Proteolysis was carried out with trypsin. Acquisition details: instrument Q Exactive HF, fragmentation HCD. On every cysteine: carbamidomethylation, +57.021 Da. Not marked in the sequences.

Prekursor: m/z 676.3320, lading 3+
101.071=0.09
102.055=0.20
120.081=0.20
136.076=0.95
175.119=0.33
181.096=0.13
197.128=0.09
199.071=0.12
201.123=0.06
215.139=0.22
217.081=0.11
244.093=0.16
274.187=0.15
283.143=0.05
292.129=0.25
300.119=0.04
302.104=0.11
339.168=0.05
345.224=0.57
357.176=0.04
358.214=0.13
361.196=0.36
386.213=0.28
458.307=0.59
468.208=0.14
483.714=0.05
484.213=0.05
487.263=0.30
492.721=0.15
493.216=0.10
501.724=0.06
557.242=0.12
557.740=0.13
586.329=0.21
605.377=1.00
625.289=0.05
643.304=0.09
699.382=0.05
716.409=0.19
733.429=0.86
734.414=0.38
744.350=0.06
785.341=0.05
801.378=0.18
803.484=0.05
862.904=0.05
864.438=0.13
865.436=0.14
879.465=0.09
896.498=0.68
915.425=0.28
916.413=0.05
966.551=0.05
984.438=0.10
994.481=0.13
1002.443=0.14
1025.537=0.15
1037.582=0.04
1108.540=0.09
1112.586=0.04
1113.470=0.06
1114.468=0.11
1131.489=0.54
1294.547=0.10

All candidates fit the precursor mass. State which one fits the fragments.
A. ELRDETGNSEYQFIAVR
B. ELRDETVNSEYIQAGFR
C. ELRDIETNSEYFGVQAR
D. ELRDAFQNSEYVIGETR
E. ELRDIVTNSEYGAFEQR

Candidate A, ELRDETGNSEYQFIAVR. Matched b and y ions stand at 18 for A, 3 for B, 1 for C, 1 for D and 2 for E.

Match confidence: 99%
Assignments: y5 (605.377); Y immonium (136.076); y6 (733.429); y7 (896.498); y4 (458.307); y3 (345.224); b10 (1131.489); y1 (175.119); b8 (915.425); internal YQ (292.129); a2 (215.139); a1 (102.055); F immonium (120.081); y6-NH3 (716.409); b7 (801.378); b9-H2O++ (492.721); y2 (274.187); y8 (1025.537); b9 (1002.443); b10-NH3++ (557.740); internal SE-H2O (199.071); b10-H2O++ (557.242); b10-NH3 (1114.468); internal SE (217.081); b9-NH3++ (493.216); b9-H2O (984.438); b11 (1294.547); y7-NH3 (879.465); b5 (643.304); Q immonium (101.071); b6 (744.350); b9++ (501.724); b10-H2O (1113.470); b5-H2O (625.289); b13++ (785.341); y9 (1112.586)